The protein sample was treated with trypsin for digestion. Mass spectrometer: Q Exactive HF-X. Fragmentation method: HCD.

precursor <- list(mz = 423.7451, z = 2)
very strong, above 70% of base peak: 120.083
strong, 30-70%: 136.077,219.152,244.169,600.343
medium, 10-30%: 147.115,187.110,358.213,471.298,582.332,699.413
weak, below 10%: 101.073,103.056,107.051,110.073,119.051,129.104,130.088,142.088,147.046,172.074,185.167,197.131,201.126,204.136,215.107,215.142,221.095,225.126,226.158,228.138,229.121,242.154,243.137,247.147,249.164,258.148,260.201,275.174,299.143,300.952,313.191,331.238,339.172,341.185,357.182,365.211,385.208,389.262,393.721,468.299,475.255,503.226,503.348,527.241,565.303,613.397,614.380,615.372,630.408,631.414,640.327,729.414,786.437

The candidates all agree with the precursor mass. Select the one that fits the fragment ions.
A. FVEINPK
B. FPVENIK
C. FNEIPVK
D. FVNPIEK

Result: A, FVEINPK.

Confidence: secure
Assignments: 120.083 is imm. F, 129.104 is y_1-H2O, 130.088 is y_1-NH3, 147.115 is y_1, 201.126 is int VE-CO, 215.142 is int EI-CO, 219.152 is a_2, 225.126 is int EI-H2O, 226.158 is y_2-H2O, 228.138 is int IN, 229.121 is int VE, 243.137 is int EI, 244.169 is y_2, 247.147 is b_2, 339.172 is int EIN-H2O, 341.185 is y_3-NH3, 357.182 is int EIN, 358.213 is y_3, 471.298 is y_4, 582.332 is y_5-H2O, 600.343 is y_5, 699.413 is y_6